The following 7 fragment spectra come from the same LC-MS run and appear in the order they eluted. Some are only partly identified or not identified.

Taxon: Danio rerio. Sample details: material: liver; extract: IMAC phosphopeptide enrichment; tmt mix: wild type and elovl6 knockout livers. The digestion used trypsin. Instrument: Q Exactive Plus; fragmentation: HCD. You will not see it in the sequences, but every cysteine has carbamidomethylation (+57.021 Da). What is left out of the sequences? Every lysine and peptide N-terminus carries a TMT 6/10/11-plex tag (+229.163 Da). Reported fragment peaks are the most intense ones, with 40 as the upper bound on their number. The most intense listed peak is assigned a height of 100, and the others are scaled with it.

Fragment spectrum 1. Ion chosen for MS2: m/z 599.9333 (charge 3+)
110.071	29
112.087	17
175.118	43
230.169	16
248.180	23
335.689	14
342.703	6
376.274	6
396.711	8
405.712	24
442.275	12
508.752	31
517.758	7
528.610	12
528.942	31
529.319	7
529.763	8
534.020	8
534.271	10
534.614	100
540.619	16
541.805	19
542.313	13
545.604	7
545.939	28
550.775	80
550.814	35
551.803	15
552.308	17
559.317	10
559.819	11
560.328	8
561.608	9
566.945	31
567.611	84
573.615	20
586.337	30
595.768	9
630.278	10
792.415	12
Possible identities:
* LQDHS(+79.97)PS(+79.97)PSRER (50%)
* LQDHS(+79.97)PSPS(+79.97)RER (40%)
Positional isomers that this scan does not fully resolve.
Measured neutral mass: 1796.778 Da
Explained peaks for the leading candidate: 110.071 Imm-H, 112.087 Imm-R-NH3, 175.118 y1, 230.169 tag ion, 396.711 b5-H3PO4^2, 405.712 y7-H3PO4^2, 586.337 b3, 792.415 b5-H3PO4

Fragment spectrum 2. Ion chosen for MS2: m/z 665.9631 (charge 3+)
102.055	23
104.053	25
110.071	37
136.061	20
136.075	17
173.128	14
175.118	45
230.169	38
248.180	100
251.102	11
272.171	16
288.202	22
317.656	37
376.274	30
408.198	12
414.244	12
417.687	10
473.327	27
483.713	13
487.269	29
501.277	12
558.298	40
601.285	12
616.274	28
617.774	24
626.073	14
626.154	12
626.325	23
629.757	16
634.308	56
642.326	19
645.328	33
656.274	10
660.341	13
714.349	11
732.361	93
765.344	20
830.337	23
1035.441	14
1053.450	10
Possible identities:
* EQM(+15.99)MNSSISSGSGS(+79.97)LR (95%)
Measured neutral mass: 1994.867 Da
Explained peaks: 102.055 Imm-E, 104.053 Imm-M, 175.118 y1, 230.169 tag ion, 288.202 y2, 414.244 y4-H3PO4, 487.269 b2, 501.277 y5-H3PO4, 558.298 y6-H3PO4, 634.308 b3, 645.328 y7-H3PO4, 656.274 y6, 732.361 y8-H3PO4, 765.344 b4, 830.337 y8, 1035.441 b7-H2O, 1053.450 b7

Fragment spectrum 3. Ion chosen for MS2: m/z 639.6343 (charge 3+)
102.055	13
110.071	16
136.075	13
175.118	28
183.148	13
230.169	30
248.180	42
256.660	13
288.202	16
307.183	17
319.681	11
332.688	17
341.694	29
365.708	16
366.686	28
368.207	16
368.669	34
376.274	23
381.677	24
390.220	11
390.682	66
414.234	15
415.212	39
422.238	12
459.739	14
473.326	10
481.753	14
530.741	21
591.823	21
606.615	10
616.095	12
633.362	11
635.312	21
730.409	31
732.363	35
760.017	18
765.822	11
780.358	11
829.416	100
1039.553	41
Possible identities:
* RGS(+79.97)TS(+79.97)PLPPPAYER (90%)
* RGST(+79.97)S(+79.97)PLPPPAYER (5%)
Positional isomers that this scan does not fully resolve.
Measured neutral mass: 1915.881 Da
Explained peaks for the leading candidate: 102.055 Imm-E, 136.075 Imm-Y, 175.118 y1, 230.169 tag ion, 256.660 b3-H3PO4^2, 307.183 b4-H3PO4^2, 366.686 y6^2, 390.682 b5-H3PO4^2, 415.212 y7^2, 635.312 y5, 732.363 y6, 780.358 b5-H3PO4, 829.416 y7, 1039.553 y9

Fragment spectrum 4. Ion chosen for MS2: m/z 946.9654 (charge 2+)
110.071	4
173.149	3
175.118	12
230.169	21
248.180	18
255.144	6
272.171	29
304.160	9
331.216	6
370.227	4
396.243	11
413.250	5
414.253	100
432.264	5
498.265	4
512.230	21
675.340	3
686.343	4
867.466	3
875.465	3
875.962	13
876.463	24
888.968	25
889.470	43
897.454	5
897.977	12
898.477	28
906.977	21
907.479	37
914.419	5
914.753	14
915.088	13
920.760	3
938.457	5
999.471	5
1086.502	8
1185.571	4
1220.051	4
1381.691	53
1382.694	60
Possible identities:
* TT(+79.97)PVVSPSETSPEPR (99%)
Measured neutral mass: 1891.916 Da
Explained peaks: 175.118 y1, 230.169 tag ion, 255.144 y2-NH3, 272.171 y2, 331.216 b1, 414.253 b2-H3PO4, 498.265 y4, 512.230 b2, 686.343 y6, 897.977 prec-H3PO4^2, 999.471 y9, 1086.502 y10, 1185.571 y11, 1381.691 y13, 1382.694 y13 13C

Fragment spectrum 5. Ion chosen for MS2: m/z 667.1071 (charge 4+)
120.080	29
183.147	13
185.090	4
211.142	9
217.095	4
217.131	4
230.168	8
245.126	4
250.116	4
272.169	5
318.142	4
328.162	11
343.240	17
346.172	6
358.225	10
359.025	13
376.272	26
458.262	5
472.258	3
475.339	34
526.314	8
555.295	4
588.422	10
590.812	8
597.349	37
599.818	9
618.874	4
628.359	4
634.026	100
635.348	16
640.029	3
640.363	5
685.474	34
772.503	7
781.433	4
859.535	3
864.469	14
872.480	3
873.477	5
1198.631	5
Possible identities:
* QPAAPST(+79.97)PPSAPFTFSSPIVK (85%)
* QPAAPSTPPS(+79.97)APFTFSSPIVK (5%)
Positional isomers that this scan does not fully resolve.
Measured neutral mass: 2664.399 Da
Explained peaks for the leading candidate: 120.080 Imm-F, 183.147 internal PI-CO, 185.090 internal PS, 211.142 internal PI, 217.131 internal PF-CO, 230.168 tag ion, 245.126 internal PF, 328.162 internal PFT-H2O, 343.240 y4^2, 346.172 internal PFT, 358.225 b1, 376.272 y1, 475.339 y2, 526.314 b3, 588.422 y3, 597.349 b4, 685.474 y4, 772.503 y5, 781.433 b6, 859.535 y6, 864.469 b7-H3PO4

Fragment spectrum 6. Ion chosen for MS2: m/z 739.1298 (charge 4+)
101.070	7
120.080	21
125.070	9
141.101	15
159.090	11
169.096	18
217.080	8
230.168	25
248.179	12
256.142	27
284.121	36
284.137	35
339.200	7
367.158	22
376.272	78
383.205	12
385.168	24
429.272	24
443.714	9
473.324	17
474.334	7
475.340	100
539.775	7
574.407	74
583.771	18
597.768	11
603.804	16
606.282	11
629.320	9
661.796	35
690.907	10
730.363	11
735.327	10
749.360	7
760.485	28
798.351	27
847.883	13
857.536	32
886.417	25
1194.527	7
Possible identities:
* FHDTSS(+79.97)PLQFGSVPADTPWVVK (65%)
* FHDTS(+79.97)SPLQFGSVPADTPWVVK (30%)
Positional isomers that this scan does not fully resolve.
Measured neutral mass: 2952.490 Da
Explained peaks for the leading candidate: 101.070 Imm-Q, 120.080 Imm-F, 141.101 internal PA-CO, 159.090 Imm-W, 169.096 internal PA, 217.080 internal DT, 230.168 tag ion, 256.142 internal PW-CO, 284.121 internal PAD, 284.137 internal PW, 339.200 internal PLQ, 376.272 y1, 383.205 internal PWV, 385.168 internal PADT, 429.272 y5^2, 443.714 b6-H3PO4^2, 475.340 y2, 574.407 y3, 597.768 b8^2, 629.320 b3, 661.796 b9^2, 730.363 b4, 735.327 b10^2, 760.485 y4, 798.351 b12-H2O^2, 847.883 b13-H2O^2, 857.536 y5, 886.417 b6-H3PO4, 1194.527 b8

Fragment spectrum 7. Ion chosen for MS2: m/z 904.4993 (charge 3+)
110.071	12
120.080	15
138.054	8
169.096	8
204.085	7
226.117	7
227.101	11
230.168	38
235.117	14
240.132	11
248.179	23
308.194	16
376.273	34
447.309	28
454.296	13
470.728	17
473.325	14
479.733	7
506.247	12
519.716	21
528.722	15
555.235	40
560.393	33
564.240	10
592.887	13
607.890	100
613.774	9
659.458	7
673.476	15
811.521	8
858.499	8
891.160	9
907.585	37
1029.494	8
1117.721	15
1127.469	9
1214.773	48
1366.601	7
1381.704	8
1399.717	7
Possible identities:
* S(+79.97)LSDDQTAVASLPPLPHLLAK (65%)
* SLS(+79.97)DDQTAVASLPPLPHLLAK (25%)
Positional isomers that this scan does not fully resolve.
Measured neutral mass: 2710.476 Da
Explained peaks for the leading candidate: 110.071 Imm-H, 230.168 tag ion, 235.117 internal PH, 308.194 internal LPP, 376.273 y1, 447.309 y2, 454.296 y6^2, 560.393 y3, 607.890 y9^2, 673.476 y4, 907.585 y6, 1029.494 b8-H3PO4, 1117.721 y8, 1127.469 b8, 1214.773 y9, 1366.601 b11-H2O, 1399.717 b12-H3PO4